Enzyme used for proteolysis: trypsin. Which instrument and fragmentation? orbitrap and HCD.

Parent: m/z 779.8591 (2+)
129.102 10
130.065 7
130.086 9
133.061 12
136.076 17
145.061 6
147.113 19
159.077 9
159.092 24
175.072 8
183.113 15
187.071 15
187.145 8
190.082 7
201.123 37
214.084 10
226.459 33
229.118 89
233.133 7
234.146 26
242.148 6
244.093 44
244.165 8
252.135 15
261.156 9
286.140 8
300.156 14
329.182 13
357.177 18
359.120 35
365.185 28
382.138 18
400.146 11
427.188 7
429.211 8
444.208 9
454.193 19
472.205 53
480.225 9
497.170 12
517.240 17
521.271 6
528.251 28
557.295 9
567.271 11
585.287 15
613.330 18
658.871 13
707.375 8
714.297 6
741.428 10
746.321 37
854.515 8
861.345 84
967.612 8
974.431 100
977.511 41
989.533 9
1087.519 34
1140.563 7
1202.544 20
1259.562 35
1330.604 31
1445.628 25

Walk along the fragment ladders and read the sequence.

The neutral mass calculated from the precursor m/z 779.8591 and charge 2+ is 1557.704 Da.

y series | from C-terminus | start H2O + H+ (19.018):
y1 147.113: +128.095 = K
y2 234.146: +87.033 = S
y3 365.185: +131.039 = M
y4 528.251: +163.066 = Y
y6 746.321: +218.070 = a mass that would fit A + M(+15.99), or M + S
y7 861.345: +115.024 = D
y8 974.431: +113.086 = L/I
y9 1087.519: +113.088 = L/I
y10 1202.544: +115.025 = D
y11 1259.562: +57.018 = G
y12 1330.604: +71.042 = A
y13 1445.628: +115.024 = D
Gap from the last y ion to MH+: 113.08 = L/I

b ions: N-terminus first, starting mass one proton (1.007):
b2 229.118: +228.111 = a mass that would fit D + L/I, or E + V, or M + P
b3 300.156: +71.038 = A
b4 357.177: +57.021 = G
b5 472.205: +115.028 = D
b6 585.287: +113.082 = L/I

The steps fix LDAGDLLD[218.070 Da]YMSK, where a mass stands for residues that they leave open. Each L may be isoleucine.

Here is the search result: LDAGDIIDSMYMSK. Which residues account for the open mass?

218.070 = SM (calculated 218.073)
Whole peptide: calculated 1557.705 Da, measured 1557.704.

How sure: 0.99
Peak identities: [(147.113, "y1"), (234.146, "y2"), (365.185, "y3"), (528.251, "y4"), (746.321, "y6"), (861.345, "y7"), (974.431, "y8"), (1087.519, "y9"), (1202.544, "y10"), (1259.562, "y11"), (1330.604, "y12"), (1445.628, "y13"), (229.118, "b2"), (300.156, "b3"), (357.177, "b4"), (472.205, "b5"), (585.287, "b6"), (129.102, "y1-H2O"), (130.086, "y1-NH3"), (454.193, "b5-H2O"), (567.271, "b6-H2O"), (201.123, "a2"), (329.182, "a4"), (444.208, "a5"), (557.295, "a6"), (159.077, "DA-CO internal"), (187.071, "DA internal"), (244.093, "DAG internal"), (286.140, "GDI internal"), (359.120, "DAGD internal"), (497.170, "DSMY internal"), (136.076, "Imm-Y")]